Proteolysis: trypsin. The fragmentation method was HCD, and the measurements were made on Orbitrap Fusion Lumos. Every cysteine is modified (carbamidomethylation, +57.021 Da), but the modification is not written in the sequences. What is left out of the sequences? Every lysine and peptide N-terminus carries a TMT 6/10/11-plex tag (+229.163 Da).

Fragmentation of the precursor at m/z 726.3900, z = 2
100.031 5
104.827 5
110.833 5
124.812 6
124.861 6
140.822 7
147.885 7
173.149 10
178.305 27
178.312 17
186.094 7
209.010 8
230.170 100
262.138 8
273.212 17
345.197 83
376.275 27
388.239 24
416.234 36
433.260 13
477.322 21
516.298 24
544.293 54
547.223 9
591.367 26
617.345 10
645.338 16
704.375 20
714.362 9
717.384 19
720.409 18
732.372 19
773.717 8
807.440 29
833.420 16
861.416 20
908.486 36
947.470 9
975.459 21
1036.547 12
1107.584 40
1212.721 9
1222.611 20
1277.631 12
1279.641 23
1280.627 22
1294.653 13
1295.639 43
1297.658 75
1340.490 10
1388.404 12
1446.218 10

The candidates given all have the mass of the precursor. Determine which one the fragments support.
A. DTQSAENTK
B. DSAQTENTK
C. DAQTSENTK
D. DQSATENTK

C, i.e. DAQTSENTK. For the b and y ions, the match counts are 9 for A, 9 for B, 15 for C and 9 for D.

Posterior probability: 99%
Ion assignments:
- whole tag, 230.170
- b1, 345.197
- b3, 544.293
- y8, 1107.584
- b2, 416.234
- y6, 908.486
- y5, 807.440
- y1, 376.275
- y3, 591.367
- a3, 516.298
- a2, 388.239
- y2, 477.322
- b7, 975.459
- b6, 861.416
- a5, 704.375
- b5, 732.372
- p-H2O^2, 717.384
- y4, 720.409
- a6, 833.420
- b4, 645.338
- y7, 1036.547
- a4, 617.345
- b5-H2O, 714.362